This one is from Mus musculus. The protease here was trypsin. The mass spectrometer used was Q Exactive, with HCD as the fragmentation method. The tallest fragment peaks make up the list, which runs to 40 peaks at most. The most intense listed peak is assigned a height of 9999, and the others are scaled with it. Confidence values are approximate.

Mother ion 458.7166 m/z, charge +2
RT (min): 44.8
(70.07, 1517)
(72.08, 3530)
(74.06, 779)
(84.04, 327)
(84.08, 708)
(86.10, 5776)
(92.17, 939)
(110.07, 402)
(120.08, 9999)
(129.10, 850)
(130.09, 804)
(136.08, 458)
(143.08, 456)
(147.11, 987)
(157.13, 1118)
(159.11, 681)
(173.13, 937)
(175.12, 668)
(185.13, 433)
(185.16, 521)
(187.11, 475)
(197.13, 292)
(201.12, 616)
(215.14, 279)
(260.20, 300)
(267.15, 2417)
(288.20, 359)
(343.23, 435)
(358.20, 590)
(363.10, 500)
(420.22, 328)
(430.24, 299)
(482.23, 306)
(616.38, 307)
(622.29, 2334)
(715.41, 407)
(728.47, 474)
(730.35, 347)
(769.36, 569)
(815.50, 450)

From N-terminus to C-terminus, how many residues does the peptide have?
7 residues long.

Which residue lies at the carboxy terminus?
Lysine [K].

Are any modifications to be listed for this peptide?
Yes. Modification list: carbamidomethylation on C5.

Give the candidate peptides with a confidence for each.
FFSDC[Carbamidomethyl]LK
Assignment confidence: 99%

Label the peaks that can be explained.
| m/z | ion |
|---|---|
| 84.08 | K-NH3 immonium |
| 86.10 | L/I immonium |
| 120.08 | F immonium |
| 129.10 | y1-H2O |
| 130.09 | y1-NH3 |
| 147.11 | y1 |
| 260.20 | y2 |
| 267.15 | a2 |
| 363.10 | SDC[Carbamidomethyl] internal |
| 420.22 | y3 |
| 622.29 | y5 |
| 769.36 | y6 |

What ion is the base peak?
m/z 120.08 is labelled F immonium, which refers to the immonium ion of phenylalanine.

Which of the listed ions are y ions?
y1, y2, y3, y5 and y6.